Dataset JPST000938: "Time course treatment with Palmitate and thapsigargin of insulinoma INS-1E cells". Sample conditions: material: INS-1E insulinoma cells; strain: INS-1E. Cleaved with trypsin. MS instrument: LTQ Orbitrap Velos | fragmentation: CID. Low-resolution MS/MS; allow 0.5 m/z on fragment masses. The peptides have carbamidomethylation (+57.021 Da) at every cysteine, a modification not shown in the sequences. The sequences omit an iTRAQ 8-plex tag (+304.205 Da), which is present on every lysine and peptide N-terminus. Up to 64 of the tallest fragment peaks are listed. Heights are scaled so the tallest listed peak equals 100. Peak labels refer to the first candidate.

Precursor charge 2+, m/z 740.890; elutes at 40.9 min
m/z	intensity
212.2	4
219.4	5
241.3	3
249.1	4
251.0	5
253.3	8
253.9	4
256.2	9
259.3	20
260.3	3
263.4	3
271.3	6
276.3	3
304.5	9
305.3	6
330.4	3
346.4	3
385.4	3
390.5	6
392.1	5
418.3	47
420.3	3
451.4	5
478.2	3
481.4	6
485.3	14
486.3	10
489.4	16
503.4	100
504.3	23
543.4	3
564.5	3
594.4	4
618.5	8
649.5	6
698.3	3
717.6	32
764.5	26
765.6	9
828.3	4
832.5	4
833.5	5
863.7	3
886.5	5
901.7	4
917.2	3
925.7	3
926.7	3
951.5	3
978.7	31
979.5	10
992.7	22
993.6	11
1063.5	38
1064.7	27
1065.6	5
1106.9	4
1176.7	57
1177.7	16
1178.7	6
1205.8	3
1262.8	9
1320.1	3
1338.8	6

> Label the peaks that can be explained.
259.3 is y2-NH3 | 276.3 is y2 | 390.5 is a1 | 418.3 is b1 | 485.3 is y4-H2O | 489.4 is b2 | 503.4 is y4 | 504.3 is y4 13C | 618.5 is y5 | 649.5 is b3 | 717.6 is y6 | 764.5 is b4 | 765.6 is b4 13C | 832.5 is y7 | 863.7 is b5 | 978.7 is b6 | 979.5 is b6 13C | 992.7 is y8 | 993.6 is y8 13C | 1063.5 is y9 | 1064.7 is y9 13C | 1205.8 is b8

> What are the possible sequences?
LACDVDQVTR
Estimated probability: 99%
Not ruled out: none

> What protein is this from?
DNA-dependent protein kinase catalytic subunit (Prkdc, D3ZTN0, Rattus norvegicus), residues 969 to 978.

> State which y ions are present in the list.
y2, y4, y5, y6, y7, y8 and y9.